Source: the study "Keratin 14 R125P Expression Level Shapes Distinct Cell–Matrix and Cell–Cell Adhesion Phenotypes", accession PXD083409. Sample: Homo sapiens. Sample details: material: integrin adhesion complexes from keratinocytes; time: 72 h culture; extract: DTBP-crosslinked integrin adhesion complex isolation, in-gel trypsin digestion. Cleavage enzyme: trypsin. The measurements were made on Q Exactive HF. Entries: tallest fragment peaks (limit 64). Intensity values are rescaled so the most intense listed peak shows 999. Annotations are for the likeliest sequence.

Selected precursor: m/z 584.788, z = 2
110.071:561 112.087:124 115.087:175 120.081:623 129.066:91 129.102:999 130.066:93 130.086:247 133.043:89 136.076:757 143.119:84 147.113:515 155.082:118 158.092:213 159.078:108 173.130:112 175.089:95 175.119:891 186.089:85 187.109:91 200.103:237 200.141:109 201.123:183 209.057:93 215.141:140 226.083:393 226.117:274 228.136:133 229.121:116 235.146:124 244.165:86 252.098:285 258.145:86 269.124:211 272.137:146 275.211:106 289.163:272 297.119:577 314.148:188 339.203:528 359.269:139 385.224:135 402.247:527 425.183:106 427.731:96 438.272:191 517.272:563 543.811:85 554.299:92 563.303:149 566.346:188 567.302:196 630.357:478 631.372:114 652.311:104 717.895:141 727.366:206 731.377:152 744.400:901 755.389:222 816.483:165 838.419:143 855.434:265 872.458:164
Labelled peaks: 175.119 y1 +R; 289.163 y2 +N; 402.247 y3 +L; 517.272 y4 +D; 630.357 y5 +L; 744.400 y6 +N; 872.458 y7 +Q; 226.083 b2 +(pyro)-QN; 297.119 b3 +A; 425.183 b4 +Q; 652.311 b6 +NL; 158.092 y1-NH3; 272.137 y2-NH3; 385.224 y3-NH3; 727.366 y6-NH3; 855.434 y7-NH3; 427.731 y7-H2O++; 209.057 b2-NH3; 269.124 a3; 314.148 NAQ internal; 112.087 R-NH3 immonium
Likeliest peptide: (pyro)-QNAQNLDLNR
Estimated probability: 99%
PTMs: cyclisation to pyroglutamate on the N-terminus
Elemental formula: C47H77N17O18
Theoretical neutral mass: 1167.5632 Da
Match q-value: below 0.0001
Species: Homo sapiens
Residues the ladder does not order: Q1-N2